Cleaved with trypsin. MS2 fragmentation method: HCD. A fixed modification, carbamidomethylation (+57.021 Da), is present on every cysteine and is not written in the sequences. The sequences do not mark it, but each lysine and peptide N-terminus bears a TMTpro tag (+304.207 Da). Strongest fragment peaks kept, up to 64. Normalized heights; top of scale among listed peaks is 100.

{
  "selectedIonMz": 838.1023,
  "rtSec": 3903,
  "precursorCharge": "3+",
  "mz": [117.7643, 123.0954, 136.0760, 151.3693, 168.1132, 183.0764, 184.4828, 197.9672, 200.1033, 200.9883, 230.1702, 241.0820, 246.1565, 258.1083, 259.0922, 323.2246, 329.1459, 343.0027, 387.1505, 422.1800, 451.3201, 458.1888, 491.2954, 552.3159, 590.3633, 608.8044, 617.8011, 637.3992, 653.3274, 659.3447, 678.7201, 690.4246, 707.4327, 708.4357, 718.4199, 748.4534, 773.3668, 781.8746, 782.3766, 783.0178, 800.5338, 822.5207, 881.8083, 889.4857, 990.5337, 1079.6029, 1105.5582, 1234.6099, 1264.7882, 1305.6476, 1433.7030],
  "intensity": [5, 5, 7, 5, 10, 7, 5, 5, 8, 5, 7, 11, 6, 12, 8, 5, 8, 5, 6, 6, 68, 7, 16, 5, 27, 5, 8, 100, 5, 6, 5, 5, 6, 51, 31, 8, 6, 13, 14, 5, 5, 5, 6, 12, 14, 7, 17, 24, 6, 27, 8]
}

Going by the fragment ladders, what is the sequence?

A precursor at m/z 838.1023 with charge 3+ means a neutral mass of 2511.285 Da.

y series, reading in from the C-terminus, initial value water plus a proton (19.018):
y1 451.3201: +432.3023 = K(+304.21)
y2 637.3992: +186.0791 = W
y3 708.4357: +71.0365 = A
y(n) 1079.6029: +371.1672 = a gap of unknown composition
MH+ minus the last y ion: 1432.69 = a gap of unknown composition

b series (read from the N-terminus; start 1.007, a proton):
b1 491.2954: +490.2881 = W with the terminal +304.21
b2 590.3633: +99.0679 = V
b3 718.4199: +128.0566 = Q
b5 889.4857: +171.0658 = tentatively G + N, order unknown
b6 990.5337: +101.0480 = T
b7 1105.5582: +115.0245 = D
b8 1234.6099: +129.0517 = E
b9 1305.6476: +71.0377 = A
b10 1433.7030: +128.0554 = Q

Putting the steps together: WVQ{171.0658}TDEAQ{371.1672}AWK. This is not a full sequence.

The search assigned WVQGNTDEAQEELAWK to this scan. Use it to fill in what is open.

171.0658 = GN (calculated 171.064)
371.1672 = EEL (calculated 371.169)
The whole peptide comes to 2511.289 Da, against 2511.285 measured.

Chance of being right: 0.99
Matched peaks:
200.1033  int(AQ)
241.0820  int(EE-H2O)
258.1083  int(QE)
259.0922  int(EE)
329.1459  int(EAQ)
387.1505  int(QEE)
451.3201  y1
458.1888  int(EAQE)
491.2954  b1
590.3633  b2
637.3992  y2
690.4246  a3
708.4357  y3
718.4199  b3
889.4857  b5
990.5337  b6
1079.6029  y6
1105.5582  b7
1234.6099  b8
1305.6476  b9
1433.7030  b10